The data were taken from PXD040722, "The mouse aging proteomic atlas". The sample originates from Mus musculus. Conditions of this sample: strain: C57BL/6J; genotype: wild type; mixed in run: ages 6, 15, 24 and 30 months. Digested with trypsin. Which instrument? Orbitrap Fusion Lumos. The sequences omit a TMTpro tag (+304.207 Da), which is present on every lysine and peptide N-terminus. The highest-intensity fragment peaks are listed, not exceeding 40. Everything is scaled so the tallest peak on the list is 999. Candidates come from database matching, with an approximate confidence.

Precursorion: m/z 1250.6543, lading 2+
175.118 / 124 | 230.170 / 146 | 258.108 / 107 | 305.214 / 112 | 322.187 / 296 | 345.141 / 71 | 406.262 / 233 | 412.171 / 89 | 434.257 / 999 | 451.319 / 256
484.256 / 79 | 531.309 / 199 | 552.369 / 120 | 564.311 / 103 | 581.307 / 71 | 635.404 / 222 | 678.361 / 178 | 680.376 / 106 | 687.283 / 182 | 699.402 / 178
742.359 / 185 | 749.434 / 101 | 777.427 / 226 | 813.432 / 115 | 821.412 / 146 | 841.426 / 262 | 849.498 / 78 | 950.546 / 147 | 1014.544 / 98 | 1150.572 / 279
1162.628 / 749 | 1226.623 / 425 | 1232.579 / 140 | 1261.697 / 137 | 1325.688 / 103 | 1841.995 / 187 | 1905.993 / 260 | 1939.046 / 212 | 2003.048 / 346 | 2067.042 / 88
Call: EPPPGM[Oxidation]FVVPDTVDM[Oxidation]TK (secure)
Modifications: oxidation on M6 and oxidation on M15; Calculated mass: 2499.2886 Da; Matched intensity: 58%; Bonds covered: 8 of 16; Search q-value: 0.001; Taxon: Mus musculus; Observed mass: 2499.294 Da; Residues whose order the peaks leave open: P3-V8, P10-D11, T12-D14
Ion assignments:
m/z 305.214: intact tag
m/z 406.262: a1
m/z 434.257: b1
m/z 451.319: y1
m/z 531.309: b2
m/z 552.369: y2
m/z 635.404: y3-CH4SO
m/z 699.402: y3
m/z 849.498: y5-CH4SO
m/z 950.546: y6-CH4SO
m/z 1014.544: y6
m/z 1162.628: y8-CH4SO
m/z 1226.623: y8
m/z 1261.697: y9-CH4SO
m/z 1325.688: y9
m/z 1905.993: y15-CH4SO
m/z 2003.048: y16-CH4SO
m/z 2067.042: y16